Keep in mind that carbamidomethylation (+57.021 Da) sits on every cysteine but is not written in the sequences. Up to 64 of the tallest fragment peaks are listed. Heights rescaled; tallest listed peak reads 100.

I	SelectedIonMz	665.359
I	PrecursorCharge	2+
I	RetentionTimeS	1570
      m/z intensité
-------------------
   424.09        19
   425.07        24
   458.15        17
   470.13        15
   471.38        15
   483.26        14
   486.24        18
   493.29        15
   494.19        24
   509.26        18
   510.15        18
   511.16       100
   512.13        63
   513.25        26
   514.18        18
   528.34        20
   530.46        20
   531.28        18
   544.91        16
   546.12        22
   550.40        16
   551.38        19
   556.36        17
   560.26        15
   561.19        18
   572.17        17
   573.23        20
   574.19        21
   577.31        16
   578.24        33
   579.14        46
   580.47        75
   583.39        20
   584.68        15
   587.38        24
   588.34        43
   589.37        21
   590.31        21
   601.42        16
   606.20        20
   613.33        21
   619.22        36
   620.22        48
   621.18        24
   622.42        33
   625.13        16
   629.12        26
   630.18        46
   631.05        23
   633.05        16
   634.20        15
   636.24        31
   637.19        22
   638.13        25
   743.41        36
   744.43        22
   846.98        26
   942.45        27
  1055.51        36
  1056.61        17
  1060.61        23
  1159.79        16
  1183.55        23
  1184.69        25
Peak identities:
1060.61,y9+
1159.79,y10+
580.47,y10++
942.45,b9+
1055.51,b10+
1183.55,b11+
587.38,y5+ or b6+
743.41,y6+ or b7+
1056.61,b10+ 13C
Likeliest peptide: GIVSDDRAQLQK
Estimated confidence: 99%
Formula: C55H96N18O20
Intensity explained: 17%
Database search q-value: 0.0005
Measured neutral mass: 1328.703 Da

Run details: Taxon: Trypanosoma cruzi Dm28c. Sample conditions: strain: Dm28c; genotype: wild type. Protease used: trypsin. Instrument | LTQ Orbitrap XL ETD. MS2 resolution: low (0.5 m/z tolerance).